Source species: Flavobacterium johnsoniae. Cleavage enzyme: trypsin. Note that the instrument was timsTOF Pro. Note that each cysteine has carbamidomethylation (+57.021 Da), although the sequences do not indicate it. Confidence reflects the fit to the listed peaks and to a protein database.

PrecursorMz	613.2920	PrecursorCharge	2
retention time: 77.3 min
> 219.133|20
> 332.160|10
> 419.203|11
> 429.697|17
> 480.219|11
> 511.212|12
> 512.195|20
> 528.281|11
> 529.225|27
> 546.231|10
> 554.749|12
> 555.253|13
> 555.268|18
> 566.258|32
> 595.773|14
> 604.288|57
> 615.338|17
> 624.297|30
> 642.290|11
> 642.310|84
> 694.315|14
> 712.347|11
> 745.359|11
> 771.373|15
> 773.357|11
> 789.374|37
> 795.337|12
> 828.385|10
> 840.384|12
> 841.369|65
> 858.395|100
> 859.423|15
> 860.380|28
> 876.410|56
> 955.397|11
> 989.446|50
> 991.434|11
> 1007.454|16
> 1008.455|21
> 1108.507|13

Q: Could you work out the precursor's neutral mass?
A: 1224.569 Da, from (m/z − 1.00728) × 2.

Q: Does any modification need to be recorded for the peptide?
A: The answer is no.

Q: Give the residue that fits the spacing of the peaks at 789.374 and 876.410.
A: Difference 87.036, in line with serine (S) (residue mass 87.032).

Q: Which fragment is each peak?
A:
219.133	y2+ +TV
529.225	b5+
642.310	b6+ +L
789.374	b7+ +F
876.410	b8+ +S
1007.454	b9+ +M
1108.507	b10+ +T
332.160	y3-H2O+
419.203	y4-H2O+
566.258	y5-H2O+
511.212	b5-H2O+
512.195	b5-NH3+
624.297	b6-H2O+
771.373	b7-H2O+
858.395	b8-H2O+
989.446	b9-H2O+
604.288	precursor-H2O++
1008.455	b9+ M+1

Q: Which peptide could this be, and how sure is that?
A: SPETNLFSMTV - 98%

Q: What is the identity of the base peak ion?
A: m/z 858.395 = b8-H2O+; the first 8 residues (SPETNLFS), charge 1+ after loss of water.